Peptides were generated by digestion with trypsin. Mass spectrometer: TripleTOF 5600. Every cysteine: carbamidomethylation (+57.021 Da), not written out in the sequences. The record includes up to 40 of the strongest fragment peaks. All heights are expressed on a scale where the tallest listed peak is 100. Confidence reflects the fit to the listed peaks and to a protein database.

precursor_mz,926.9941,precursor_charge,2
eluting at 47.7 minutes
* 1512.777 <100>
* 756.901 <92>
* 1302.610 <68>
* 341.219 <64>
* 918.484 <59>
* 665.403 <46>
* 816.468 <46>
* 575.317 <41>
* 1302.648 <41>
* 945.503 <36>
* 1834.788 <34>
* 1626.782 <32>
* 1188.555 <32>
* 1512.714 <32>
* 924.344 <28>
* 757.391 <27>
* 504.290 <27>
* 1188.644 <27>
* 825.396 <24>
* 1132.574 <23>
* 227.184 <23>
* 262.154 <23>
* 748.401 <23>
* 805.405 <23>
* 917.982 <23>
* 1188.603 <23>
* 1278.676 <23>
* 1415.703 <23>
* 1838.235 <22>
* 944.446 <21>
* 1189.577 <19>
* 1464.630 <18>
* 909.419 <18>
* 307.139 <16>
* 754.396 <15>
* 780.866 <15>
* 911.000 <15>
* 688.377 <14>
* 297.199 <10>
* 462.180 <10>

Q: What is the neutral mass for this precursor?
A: 1851.974 Da [(m/z − 1.00728) × 2].

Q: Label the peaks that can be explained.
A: 262.154 is y2, 341.219 is b3, 575.317 is y5, 665.403 is b6, 756.901 is y13++, 805.405 is y14-NH3++, 816.468 is y7, 917.982 is precursor-H2O++, 918.484 is precursor-NH3++, 945.503 is y8, 1188.603 is y10, 1278.676 is b11, 1302.648 is y11, 1415.703 is y12, 1512.777 is y13

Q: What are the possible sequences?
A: ILNPLNGWEQLAELSR
Confidence: 0.99

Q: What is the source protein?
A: Napsin-A (Napsa, O09043), residues 37 to 52.